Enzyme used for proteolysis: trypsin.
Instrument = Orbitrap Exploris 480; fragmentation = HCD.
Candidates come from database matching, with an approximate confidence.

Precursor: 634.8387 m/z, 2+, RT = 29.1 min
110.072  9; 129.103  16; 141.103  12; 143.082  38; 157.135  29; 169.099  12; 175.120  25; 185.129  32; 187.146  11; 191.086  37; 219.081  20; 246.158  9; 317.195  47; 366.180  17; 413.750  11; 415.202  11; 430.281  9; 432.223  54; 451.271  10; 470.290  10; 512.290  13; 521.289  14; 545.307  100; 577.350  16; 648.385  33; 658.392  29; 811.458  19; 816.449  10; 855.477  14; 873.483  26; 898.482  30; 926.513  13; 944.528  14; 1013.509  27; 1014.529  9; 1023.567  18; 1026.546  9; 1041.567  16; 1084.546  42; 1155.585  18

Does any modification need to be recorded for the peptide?
No.

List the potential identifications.
LAADSYAFLAAR (99%)

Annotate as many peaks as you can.
175.120 = y1, 246.158 = y2, 317.195 = y3, 430.281 = y4, 577.350 = y5, 648.385 = y6, 811.458 = y7, 898.482 = y8, 1013.509 = y9, 1084.546 = y10, 1155.585 = y11, 185.129 = b2, 157.135 = a2
Further peaks fit a co-eluting peptide: SMLTVHIDGKTTTIPAGGTILDAAR, charge 4, m/z 635.60; its peaks: 219.081 = b2, 432.223 = y4, 545.307 = y5, 658.392 = y6, 873.483 = y9